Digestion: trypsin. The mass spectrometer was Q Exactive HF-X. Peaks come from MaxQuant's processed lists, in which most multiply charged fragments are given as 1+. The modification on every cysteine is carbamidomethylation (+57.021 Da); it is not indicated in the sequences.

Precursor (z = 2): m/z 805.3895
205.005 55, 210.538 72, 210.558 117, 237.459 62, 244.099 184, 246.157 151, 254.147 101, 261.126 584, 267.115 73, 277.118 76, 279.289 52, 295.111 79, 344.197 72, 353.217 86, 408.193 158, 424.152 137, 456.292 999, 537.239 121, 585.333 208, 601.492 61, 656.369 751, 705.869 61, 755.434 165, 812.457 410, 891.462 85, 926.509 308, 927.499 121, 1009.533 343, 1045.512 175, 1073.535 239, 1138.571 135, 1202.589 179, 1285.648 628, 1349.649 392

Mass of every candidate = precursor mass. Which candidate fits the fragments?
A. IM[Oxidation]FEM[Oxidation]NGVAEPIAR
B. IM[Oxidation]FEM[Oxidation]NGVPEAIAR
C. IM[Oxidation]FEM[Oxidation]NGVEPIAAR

Choose A, IM[Oxidation]FEM[Oxidation]NGVAEPIAR. Matches among the b and y ions: 13 for A, 11 for B and 11 for C.

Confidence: 99%
Marked peaks: 246.16 -> y2, 456.29 -> y4, 585.33 -> y5, 656.37 -> y6, 755.43 -> y7, 812.46 -> y8, 926.51 -> y9, 1073.54 -> y10, 1202.59 -> y11, 1349.65 -> y12, 261.13 -> b2, 408.19 -> b3, 537.24 -> b4, 1009.53 -> y10-CH4SO, 1285.65 -> y12-CH4SO, 344.20 -> b3-CH4SO, 267.12 -> int M[Oxidation]F-CO, 277.12 -> int FE, 295.11 -> int M[Oxidation]F, 424.15 -> int M[Oxidation]FE